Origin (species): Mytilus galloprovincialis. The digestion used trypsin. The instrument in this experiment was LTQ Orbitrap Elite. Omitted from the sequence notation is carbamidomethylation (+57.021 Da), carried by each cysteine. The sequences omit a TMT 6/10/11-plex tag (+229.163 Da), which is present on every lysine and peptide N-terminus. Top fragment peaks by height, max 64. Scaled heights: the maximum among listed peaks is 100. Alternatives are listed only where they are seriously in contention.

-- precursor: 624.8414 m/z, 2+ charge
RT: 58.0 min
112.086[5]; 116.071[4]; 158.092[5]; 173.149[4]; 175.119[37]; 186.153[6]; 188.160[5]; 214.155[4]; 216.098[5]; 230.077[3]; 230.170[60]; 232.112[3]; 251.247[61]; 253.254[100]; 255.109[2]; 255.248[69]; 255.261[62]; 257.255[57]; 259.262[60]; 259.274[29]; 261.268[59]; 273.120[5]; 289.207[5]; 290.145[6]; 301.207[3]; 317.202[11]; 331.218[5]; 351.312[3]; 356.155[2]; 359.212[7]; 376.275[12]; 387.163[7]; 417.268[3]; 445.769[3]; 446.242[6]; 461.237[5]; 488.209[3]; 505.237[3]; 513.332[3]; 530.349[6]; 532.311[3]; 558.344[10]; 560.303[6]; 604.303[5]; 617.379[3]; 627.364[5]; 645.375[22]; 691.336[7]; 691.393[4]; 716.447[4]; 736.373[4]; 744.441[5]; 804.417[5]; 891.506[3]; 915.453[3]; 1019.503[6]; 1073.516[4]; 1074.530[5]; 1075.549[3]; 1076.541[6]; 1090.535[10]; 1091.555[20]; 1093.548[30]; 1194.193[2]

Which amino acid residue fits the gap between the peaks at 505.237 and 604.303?
A residue mass of 99.068, that of valine (V), matches the observed gap of 99.066.

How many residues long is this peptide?
The peptide is 9 residues long.

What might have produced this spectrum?
* SQISVTNDR (prob. 0.99)

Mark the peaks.
230.17: cleaved tag, 175.12: y1, 645.38: b4, 317.20: b1, 558.34: b3, 691.34: y6, 387.16: y3-NH3, 530.35: a3, 290.15: y2, 158.09: y1-NH3, 744.44: b5, 112.09: Imm-R-NH3, 627.36: b4-H2O, 289.21: a1, 604.30: y5, 273.12: y2-NH3, 804.42: y7, 716.45: a5, 505.24: y4, 617.38: a4, 417.27: a2, 488.21: y4-NH3, 915.45: y8-NH3

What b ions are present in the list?
b1, b3, b4 and b5.

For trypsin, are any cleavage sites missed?
No missed sites.

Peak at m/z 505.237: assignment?
The ion at m/z 505.237 is y4, corresponding to the last 4 residues (TNDR), charge 1+.